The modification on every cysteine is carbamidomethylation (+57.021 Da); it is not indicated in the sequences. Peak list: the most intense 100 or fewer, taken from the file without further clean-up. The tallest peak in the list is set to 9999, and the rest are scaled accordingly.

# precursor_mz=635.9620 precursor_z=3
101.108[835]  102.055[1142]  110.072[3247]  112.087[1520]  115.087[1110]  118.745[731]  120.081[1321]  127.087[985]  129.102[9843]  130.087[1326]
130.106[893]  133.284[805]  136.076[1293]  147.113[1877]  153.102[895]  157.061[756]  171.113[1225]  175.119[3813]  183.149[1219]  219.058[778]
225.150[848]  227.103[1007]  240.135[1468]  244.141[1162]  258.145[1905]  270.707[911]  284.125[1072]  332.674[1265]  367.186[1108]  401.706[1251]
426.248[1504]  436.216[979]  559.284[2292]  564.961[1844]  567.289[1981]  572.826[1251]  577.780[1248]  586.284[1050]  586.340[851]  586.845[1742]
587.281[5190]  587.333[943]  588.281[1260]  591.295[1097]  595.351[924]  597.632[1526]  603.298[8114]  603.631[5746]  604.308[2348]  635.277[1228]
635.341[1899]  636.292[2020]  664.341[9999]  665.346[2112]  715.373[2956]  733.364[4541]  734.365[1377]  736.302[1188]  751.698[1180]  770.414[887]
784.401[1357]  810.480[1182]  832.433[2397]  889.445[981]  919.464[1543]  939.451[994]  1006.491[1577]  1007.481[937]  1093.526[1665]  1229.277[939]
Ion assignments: [(175.119, "y1"), (567.289, "y5"), (664.341, "y6"), (332.674, "y6++"), (587.281, "b5"), (715.373, "b6"), (401.706, "b7++"), (889.445, "b8"), (733.364, "y7-H3PO4"), (367.186, "y7-H3PO4++"), (832.433, "y8-H3PO4"), (919.464, "y9-H3PO4"), (1006.491, "y10-H3PO4"), (1093.526, "y11-H3PO4"), (784.401, "b7-H2O"), (436.216, "b8-H2O++"), (244.141, "a2"), (559.284, "a5"), (603.298, "parent-H3PO4+++"), (101.108, "imm. K"), (112.087, "imm. R-NH3"), (120.081, "imm. F"), (588.281, "b5 iso1"), (603.631, "parent-H3PO4+++ iso1"), (665.346, "y6 iso1"), (734.365, "y7-H3PO4 iso1"), (1007.481, "y10-H3PO4 iso1")]
Assignment: DRDSIKSSSVS(ph)PSASFR [firm]
Mods: phosphorylation on S11 | Molecular formula: C75H125N24O32P | Calculated mass: 1904.8629 Da | Precursor mass error: +0.6 ppm | Share of listed intensity explained: 52% | Cleavages seen: 7 of 16 | Organism: Homo sapiens | Measured neutral mass: 1904.864 Da

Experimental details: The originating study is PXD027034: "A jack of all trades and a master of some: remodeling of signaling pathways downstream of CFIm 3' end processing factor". The material is from Homo sapiens. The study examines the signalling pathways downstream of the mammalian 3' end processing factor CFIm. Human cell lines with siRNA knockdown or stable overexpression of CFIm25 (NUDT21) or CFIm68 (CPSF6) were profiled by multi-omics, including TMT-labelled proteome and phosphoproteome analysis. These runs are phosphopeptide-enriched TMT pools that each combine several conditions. The sample: material: cultured cells (cell line). The spectra were recorded on Q Exactive HF.